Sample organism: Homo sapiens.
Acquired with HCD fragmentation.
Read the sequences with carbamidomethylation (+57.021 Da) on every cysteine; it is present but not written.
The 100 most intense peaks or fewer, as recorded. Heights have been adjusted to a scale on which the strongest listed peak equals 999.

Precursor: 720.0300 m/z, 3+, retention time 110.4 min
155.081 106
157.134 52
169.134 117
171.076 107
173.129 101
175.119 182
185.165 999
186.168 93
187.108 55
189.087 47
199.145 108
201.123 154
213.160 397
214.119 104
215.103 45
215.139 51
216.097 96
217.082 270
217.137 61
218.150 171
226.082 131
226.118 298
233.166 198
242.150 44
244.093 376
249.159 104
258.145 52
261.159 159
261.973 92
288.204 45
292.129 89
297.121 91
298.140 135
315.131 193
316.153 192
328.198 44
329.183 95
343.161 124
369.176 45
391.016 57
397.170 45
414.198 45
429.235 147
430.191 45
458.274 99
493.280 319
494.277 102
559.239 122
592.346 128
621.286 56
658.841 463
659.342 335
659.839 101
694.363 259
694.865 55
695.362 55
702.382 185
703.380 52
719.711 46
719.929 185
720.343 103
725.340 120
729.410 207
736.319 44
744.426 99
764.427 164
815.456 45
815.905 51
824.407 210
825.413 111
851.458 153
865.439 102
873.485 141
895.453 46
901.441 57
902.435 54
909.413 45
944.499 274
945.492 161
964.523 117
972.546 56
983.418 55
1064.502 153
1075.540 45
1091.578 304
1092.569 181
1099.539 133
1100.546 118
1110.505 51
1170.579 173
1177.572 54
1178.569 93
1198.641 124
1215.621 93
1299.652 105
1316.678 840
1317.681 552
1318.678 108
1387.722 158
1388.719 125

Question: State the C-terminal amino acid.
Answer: Lysine, symbol K.

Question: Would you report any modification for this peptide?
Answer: No, none.

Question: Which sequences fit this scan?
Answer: IVTDVNEAPQFSQHVFQAK
Confidence: 90%
Close rivals: none found

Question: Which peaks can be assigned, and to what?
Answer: 185.165 a2 | 186.168 a2 iso1 | 187.108 int(DV-CO) | 189.087 int(TD-CO) | 201.123 y2-NH3 | 213.160 b2 | 214.119 int(VN) | 215.103 int(DV) | 216.097 int(SQ) | 217.082 int(TD) | 218.150 y2 | 226.082 int(NE-H2O) | 226.118 int(PQ) | 244.093 int(NE) | 297.121 int(NEA-H2O) | 298.140 int(EAP) | 315.131 int(NEA) | 316.153 int(VTD) | 328.198 y3-H2O | 329.183 y3-NH3 | 343.161 int(VNE) | 414.198 int(VNEA) | 429.235 b4 | 430.191 int(TDVN) | 493.280 y4 | 592.346 y5 | 658.841 y11++ | 659.342 y11++ iso1 | 659.839 y11++ iso2 | 694.363 y12++ | 694.865 y12++ iso1 | 695.362 y12++ iso2 | 725.340 int(PQFSQH) | 729.410 y6 | 815.905 y14++ | 865.439 y15++ | 944.499 y8 | 1091.578 y9 | 1299.652 y11-NH3 | 1316.678 y11 | 1317.681 y11 iso1 | 1318.678 y11 iso2 | 1387.722 y12 | 1388.719 y12 iso1

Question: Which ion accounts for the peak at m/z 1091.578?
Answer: The peak at m/z 1091.578 comes from y9, that is, the last 9 residues (FSQHVFQAK), charge 1+.

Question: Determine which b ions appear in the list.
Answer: b2 and b4.

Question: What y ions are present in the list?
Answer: y2, y4, y5, y6, y8, y9, y11, y12, y14 and y15.

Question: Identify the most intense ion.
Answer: mz=185.165; ion=a2; description=the first 2 residues (IV), charge 1+, minus CO